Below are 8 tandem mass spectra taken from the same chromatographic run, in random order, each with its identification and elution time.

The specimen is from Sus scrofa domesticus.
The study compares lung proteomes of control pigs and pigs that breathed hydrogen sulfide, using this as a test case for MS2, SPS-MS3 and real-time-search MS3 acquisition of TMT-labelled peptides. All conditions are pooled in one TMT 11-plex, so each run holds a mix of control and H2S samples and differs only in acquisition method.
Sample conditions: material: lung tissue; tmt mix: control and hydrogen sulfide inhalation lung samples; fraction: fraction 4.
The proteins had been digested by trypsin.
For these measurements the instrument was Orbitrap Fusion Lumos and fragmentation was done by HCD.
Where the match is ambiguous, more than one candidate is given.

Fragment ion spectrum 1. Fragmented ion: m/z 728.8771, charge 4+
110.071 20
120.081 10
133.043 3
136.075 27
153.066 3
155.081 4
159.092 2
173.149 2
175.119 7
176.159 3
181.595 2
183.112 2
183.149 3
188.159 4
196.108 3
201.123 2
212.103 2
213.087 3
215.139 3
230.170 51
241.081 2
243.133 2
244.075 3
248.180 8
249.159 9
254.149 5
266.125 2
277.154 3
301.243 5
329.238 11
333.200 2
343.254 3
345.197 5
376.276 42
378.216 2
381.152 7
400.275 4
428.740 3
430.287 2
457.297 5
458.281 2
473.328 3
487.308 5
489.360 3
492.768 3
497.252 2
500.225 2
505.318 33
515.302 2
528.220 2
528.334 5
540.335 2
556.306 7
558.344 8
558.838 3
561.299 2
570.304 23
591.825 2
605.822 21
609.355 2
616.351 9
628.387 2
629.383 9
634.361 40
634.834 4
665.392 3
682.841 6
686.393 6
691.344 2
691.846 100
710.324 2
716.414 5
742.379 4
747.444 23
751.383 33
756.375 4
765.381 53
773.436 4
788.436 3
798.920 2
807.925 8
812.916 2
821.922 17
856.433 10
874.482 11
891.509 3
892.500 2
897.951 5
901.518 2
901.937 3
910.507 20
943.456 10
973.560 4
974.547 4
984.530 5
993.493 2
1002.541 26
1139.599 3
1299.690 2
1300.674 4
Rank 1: (tmt)-VAGTASGTQHAGDFIC(cam)TVYLEEK(tmt)
Conf.: very strong, 99%
Peaks accounted for:
immonium H 110.071
immonium F 120.081
immonium C(cam) 133.043
immonium Y 136.075
internal TV-H2O 183.112
internal TV 201.123
internal LE-CO 215.139
whole tag 230.170
internal LE 243.133
internal YL-CO 249.159
internal QH 266.125
internal YL 277.154
a1 301.243
b1 329.238
y1 376.276
internal HAGD 381.152
b2 400.275
b3 457.297
y2-H2O 487.308
y2 505.318
b4-H2O 540.335
b4 558.344
b10-H2O^2+ 561.299
b10^2+ 570.304
b11^2+ 605.822
y3-H2O 616.351
b5 629.383
y3 634.361
b13-H2O^2+ 682.841
b13^2+ 691.846
b6 716.414
y4 747.444
b14-H2O^2+ 756.375
b14^2+ 765.381
b7 773.436
b15-H2O^2+ 812.916
b15^2+ 821.922
b8 874.482
y5-H2O 892.500
b16^2+ 901.937
y5 910.507
b17-H2O^2+ 943.456
a9 974.547
b9-H2O 984.530
b9 1002.541
b10 1139.599
RT: 132.1 min

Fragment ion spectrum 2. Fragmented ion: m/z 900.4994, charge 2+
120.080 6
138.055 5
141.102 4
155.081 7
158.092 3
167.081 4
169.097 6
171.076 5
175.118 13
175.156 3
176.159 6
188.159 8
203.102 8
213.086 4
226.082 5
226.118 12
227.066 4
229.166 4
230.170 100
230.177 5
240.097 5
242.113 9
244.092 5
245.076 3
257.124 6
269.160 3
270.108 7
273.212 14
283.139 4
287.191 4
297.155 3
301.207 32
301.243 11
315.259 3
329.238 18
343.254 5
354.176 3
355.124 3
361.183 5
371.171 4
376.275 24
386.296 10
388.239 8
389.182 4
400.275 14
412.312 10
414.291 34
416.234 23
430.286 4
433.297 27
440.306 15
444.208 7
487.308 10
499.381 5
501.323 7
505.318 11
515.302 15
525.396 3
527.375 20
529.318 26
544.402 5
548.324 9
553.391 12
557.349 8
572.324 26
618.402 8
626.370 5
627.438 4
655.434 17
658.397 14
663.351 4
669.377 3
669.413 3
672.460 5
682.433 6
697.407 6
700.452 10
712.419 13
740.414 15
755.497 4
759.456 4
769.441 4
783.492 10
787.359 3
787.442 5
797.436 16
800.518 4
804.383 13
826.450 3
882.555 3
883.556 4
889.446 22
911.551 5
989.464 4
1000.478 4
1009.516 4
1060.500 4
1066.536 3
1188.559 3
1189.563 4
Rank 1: (tmt)-ALLQQQPEDDGK(tmt)
Conf.: very strong, 99%
Peaks accounted for:
whole tag 230.170
a1 273.212
b1 301.207
internal QQP 354.176
y1 376.275
a2 386.296
b2 414.291
y2 433.297
a3 499.381
b3 527.375
y3 548.324
a4 627.438
b4 655.434
y4 663.351
a5 755.497
b5 783.492
a6 883.556
y6 889.446
b6 911.551
y7-NH3 1000.478
RT: 91.2 min

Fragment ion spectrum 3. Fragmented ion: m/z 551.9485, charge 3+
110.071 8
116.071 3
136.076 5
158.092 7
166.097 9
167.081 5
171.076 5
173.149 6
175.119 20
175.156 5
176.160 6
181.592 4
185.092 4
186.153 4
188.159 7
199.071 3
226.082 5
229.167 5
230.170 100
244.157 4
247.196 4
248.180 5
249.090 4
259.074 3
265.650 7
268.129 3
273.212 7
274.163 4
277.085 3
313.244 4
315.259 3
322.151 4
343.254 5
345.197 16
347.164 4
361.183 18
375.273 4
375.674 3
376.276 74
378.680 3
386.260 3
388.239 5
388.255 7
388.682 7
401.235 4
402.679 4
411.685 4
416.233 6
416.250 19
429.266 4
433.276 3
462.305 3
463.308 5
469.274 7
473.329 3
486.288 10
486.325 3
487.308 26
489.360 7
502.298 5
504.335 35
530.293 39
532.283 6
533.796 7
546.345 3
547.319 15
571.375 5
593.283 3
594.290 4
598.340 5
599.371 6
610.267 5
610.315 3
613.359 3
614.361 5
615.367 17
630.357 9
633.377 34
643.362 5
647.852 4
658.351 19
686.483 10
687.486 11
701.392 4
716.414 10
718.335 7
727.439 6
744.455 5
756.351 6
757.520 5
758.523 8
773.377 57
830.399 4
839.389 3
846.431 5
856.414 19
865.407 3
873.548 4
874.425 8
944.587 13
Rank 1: (tmt)-WNQDTM(ox)EQK(tmt)
Conf.: very strong, 99%
Peaks accounted for:
whole tag 230.170
y2-NH3^2+ 244.157
y1 376.276
a1 388.255
b1 416.250
y2-H2O 486.325
y2-NH3 487.308
a2 502.298
y2 504.335
b2 530.293
y3-H2O 615.367
a3 630.357
y3 633.377
b3 658.351
y4-CH4SO 716.414
b4-NH3 756.351
b4 773.377
a5 846.431
b5-H2O 856.414
b5 874.425
RT: 74.0 min

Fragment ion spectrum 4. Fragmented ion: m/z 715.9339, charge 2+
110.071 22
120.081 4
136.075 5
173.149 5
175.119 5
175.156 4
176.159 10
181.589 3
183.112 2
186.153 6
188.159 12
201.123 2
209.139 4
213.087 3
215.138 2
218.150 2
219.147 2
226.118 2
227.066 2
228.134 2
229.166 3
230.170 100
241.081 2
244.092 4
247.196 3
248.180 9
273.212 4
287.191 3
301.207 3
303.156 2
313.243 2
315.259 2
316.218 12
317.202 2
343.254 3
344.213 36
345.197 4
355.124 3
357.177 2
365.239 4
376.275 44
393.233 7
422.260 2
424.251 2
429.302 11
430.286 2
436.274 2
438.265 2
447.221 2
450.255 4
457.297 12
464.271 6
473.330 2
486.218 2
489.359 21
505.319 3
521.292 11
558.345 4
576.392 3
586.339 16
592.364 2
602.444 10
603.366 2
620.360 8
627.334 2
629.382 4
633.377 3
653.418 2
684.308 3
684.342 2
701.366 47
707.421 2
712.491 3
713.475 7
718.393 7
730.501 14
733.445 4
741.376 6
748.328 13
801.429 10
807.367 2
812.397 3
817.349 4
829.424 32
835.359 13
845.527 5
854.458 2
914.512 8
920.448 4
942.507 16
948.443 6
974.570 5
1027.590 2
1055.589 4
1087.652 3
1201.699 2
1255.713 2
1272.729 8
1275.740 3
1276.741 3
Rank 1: (tmt)-NLEDQLLK(tmt)
Conf.: very strong, 99%
Peaks accounted for:
whole tag 230.170
internal DQ 244.092
a1 316.218
b1 344.213
internal DQL 357.177
y1 376.275
a2 429.302
b2 457.297
internal LEDQ 486.218
y2 489.359
a3 558.345
b3 586.339
y3 602.444
b4-NH3 684.342
b4 701.366
p-NH3^2+ 707.421
y4-H2O 712.491
y4-NH3 713.475
y4 730.501
a5 801.429
b5-NH3 812.397
b5 829.424
y5 845.527
a6 914.512
b6 942.507
y6 974.570
a7 1027.590
b7 1055.589
y7 1087.652
Likely also present: (tmt)-GC(cam)WDSIHVVEVQEK(tmt) [z=3] - b2 447.221, y2 505.319, y3 633.377, b4 748.328, b5 835.359, b6 948.443
RT: 116.2 min

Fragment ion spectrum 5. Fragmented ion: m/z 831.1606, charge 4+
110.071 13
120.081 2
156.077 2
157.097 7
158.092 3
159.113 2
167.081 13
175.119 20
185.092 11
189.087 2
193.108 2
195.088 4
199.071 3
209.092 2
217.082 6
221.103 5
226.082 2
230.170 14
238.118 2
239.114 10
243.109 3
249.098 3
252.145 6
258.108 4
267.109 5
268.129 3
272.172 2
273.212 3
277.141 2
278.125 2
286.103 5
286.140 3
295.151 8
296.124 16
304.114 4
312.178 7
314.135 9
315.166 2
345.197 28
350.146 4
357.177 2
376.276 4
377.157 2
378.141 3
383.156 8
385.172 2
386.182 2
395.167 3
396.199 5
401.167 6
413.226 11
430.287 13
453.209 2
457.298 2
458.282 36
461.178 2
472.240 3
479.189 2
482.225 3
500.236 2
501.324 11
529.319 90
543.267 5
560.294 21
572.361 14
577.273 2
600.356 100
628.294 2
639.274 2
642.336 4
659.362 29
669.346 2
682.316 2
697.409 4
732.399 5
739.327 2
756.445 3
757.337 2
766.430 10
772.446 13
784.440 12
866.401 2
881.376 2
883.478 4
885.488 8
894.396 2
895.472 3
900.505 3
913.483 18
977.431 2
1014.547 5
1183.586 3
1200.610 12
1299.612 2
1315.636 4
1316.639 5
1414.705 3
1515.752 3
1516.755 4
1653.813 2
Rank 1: (tmt)-DLAAPSEPSESVQEHTVDGENQIVFTHR
Conf.: very strong, 99%
Peaks accounted for:
immonium H 110.071
immonium F 120.081
internal PS-CO 157.097
y1-NH3 158.092
internal PS-H2O 167.081
y1 175.119
internal PS 185.092
internal SE-CO 189.087
internal SE-H2O 199.071
internal SE 217.082
internal HT-H2O 221.103
whole tag 230.170
internal HT 239.114
internal NQ 243.109
internal EH-H2O 249.098
internal QE 258.108
internal EH 267.109
internal SES-H2O 286.103
y2-NH3 295.151
internal PSE-H2O 296.124
internal SES 304.114
y2 312.178
internal PSE 314.135
internal SVQ 315.166
b1 345.197
internal VQE 357.177
internal QEH-H2O 377.157
internal APSE 385.172
internal FTH 386.182
internal QEH 395.167
y3-NH3 396.199
internal SEPS 401.167
y3 413.226
a2 430.287
internal HTVD 453.209
b2 458.282
y12^3+ 472.240
internal PSESV 500.236
a3 501.324
b3 529.319
y4-NH3 543.267
y4 560.294
a4 572.361
b4 600.356
internal PSESVQ 628.294
y5-NH3 642.336
y5 659.362
b5 697.409
a6 756.445
b6-H2O 766.430
y6 772.446
b6 784.440
y7-NH3 883.478
a7 885.488
b7-H2O 895.472
y7 900.505
b7 913.483
y8 1014.547
y10-NH3 1183.586
y10 1200.610
y11 1315.636
y11 iso1 1316.639
y12 1414.705
y13 1515.752
y13 iso1 1516.755
RT: 109.5 min

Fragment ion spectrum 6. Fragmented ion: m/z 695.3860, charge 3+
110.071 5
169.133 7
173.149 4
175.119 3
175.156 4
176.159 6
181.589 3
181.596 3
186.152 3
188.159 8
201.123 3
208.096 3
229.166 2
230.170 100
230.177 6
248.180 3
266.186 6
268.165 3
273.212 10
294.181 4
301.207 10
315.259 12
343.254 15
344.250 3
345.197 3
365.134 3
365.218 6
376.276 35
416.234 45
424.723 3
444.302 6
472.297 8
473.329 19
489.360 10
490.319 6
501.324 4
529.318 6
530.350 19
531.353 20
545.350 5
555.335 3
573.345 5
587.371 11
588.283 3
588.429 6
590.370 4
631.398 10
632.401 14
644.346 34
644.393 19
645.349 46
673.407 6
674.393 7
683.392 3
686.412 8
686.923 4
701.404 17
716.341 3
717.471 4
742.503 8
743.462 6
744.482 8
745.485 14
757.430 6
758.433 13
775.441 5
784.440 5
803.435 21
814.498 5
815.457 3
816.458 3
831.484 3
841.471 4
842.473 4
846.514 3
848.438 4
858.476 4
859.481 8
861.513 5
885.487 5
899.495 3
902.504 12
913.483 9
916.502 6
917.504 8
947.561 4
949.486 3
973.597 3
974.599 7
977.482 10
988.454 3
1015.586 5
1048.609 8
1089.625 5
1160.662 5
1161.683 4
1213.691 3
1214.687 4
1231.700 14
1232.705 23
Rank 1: (tmt)-IETQM(ox)EPPVAVGPNK(tmt)
Conf.: very strong, 99%
Peaks accounted for:
whole tag 230.170
a1 315.259
b1 343.254
y1 376.276
a2 444.302
b2 472.297
y2 490.319
a3 545.350
b3-H2O 555.335
b3 573.345
y3 587.371
y4 644.393
a4 673.407
b4-H2O 683.392
b4 701.404
y5 743.462
b5-CH4SO 784.440
y6 814.498
b5 848.438
b6-CH4SO 913.483
a6 949.486
b6 977.482
Likely also present: (tmt)-ADIDLTGPK(tmt) [z=2] - b2 416.234, y2 473.329, b3 529.318, y3 530.350, y4 631.398, b4 644.346, y5 744.482, b5 757.430, b6 858.476
RT: 101.1 min

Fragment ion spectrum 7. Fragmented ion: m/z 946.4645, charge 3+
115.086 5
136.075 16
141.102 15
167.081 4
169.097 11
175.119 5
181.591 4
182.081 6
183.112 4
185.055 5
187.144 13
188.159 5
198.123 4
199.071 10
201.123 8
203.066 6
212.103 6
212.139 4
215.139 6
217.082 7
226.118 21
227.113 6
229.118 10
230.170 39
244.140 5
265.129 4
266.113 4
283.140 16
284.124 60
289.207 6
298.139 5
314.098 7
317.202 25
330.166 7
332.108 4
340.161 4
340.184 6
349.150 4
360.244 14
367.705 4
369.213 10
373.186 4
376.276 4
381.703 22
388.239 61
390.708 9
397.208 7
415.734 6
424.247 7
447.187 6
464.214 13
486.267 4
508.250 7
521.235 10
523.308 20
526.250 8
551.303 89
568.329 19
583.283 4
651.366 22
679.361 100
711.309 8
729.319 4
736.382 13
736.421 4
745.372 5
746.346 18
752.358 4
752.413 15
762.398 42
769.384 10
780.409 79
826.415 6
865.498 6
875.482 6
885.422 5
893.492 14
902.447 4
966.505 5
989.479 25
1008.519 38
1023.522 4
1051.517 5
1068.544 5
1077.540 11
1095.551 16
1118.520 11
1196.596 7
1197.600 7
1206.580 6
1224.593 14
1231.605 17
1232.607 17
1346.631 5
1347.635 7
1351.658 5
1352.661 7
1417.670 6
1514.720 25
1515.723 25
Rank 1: (tmt)-SAYQTIDSEVPADLESRPQGPQGY
Conf.: very strong, 99%
Peaks accounted for:
immonium Y 136.075
internal PA-CO 141.102
internal PA 169.097
y1 182.081
internal DS-H2O 185.055
internal TI-CO 187.144
internal PQ-CO 198.123
internal SE-H2O 199.071
internal ID-CO 201.123
internal DS 203.066
internal TI 215.139
internal SE 217.082
internal PQ 226.118
internal ID 229.118
whole tag 230.170
internal SR 244.140
internal PQG 283.140
internal PAD 284.124
a1 289.207
internal DSE-H2O 314.098
b1 317.202
internal TID 330.166
internal DSE 332.108
internal GPQG 340.161
y3-H2O 349.150
a2 360.244
b2 388.239
internal EVPA 397.208
y4-NH3 447.187
y4 464.214
internal LESR 486.267
internal PQGPQ 508.250
y5 521.235
a3 523.308
internal PADLE 526.250
b3 551.303
a4 651.366
b4 679.361
y7-NH3 729.319
y7 746.346
a5 752.413
b5-H2O 762.398
b5 780.409
a6 865.498
b6-H2O 875.482
y8-NH3 885.422
b6 893.492
y8 902.447
y9 989.479
b7 1008.519
b8-H2O 1077.540
b8 1095.551
y10 1118.520
a9 1196.596
a9 iso1 1197.600
b9-H2O 1206.580
b9 1224.593
y11 1231.605
y11 iso1 1232.607
y12 1346.631
y12 iso1 1347.635
y13 1417.670
y14 1514.720
y14 iso1 1515.723
RT: 130.4 min

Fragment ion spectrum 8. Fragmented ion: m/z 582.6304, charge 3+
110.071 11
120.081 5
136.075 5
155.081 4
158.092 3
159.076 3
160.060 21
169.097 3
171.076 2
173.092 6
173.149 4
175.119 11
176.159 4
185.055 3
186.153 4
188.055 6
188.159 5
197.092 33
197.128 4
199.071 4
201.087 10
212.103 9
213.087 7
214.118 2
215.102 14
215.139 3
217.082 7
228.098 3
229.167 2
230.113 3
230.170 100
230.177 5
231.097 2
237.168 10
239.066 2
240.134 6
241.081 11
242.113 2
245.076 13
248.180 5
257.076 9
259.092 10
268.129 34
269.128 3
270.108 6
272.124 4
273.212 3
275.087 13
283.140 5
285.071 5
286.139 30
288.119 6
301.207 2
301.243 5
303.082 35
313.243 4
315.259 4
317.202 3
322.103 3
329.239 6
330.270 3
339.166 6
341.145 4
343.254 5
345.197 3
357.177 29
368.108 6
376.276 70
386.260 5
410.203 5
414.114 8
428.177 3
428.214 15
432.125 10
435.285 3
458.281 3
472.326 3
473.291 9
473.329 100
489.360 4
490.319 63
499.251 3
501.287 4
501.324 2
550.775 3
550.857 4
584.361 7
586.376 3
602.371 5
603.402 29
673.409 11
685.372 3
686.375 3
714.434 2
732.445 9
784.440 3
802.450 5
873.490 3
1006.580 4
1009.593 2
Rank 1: (ac)-ATAAAASASEAEAEPK(tmt)
Conf.: very strong, 99%
Peaks accounted for:
b2-H2O 197.092
internal AAS-H2O 212.103
internal AAA 214.118
b2 215.102
internal AAS 230.113
whole tag 230.170
y2^2+ 237.168
b3-H2O 268.129
internal ASE-H2O 270.108
internal AEA 272.124
b3 286.139
internal ASE 288.119
b4-H2O 339.166
b4 357.177
y1 376.276
b5-H2O 410.203
b5 428.214
y2 473.329
b6 499.251
y3-H2O 584.361
y3 602.371
y4 673.409
y5-H2O 784.440
y5 802.450
y6 873.490
RT: 94.0 min